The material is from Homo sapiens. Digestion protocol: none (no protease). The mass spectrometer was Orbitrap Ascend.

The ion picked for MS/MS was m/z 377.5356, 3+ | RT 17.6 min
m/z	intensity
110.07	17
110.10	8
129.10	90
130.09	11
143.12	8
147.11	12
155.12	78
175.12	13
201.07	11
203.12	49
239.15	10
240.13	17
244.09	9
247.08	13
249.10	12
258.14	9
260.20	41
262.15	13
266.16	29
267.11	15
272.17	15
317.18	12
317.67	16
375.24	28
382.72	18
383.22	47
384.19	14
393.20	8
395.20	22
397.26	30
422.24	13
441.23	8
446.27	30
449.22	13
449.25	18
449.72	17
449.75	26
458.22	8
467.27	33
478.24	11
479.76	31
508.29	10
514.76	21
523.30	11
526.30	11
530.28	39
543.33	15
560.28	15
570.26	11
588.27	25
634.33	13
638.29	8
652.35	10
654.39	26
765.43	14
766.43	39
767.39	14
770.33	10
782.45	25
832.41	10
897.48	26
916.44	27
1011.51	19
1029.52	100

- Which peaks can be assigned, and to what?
  175.12 y(1), 262.15 y(2), 272.17 y(5)++, 375.24 y(3), 422.24 y(8)++, 446.27 y(4), 479.76 y(9)++, 526.30 y(5)-NH3, 530.28 y(10)++, 543.33 y(5), 560.28 a(6), 570.26 b(6)-H2O, 588.27 b(6)

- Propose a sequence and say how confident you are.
  ATDRGSPALSR (99%)

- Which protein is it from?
  Protocadherin beta-16 (PCDHB16, Q9NRJ7), residues 533 to 543; it is shared, with other genes numbering 1.

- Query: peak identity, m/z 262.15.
  The peak at m/z 262.15 is assigned to y(2), which represents the last 2 residues (SR), charge 1+.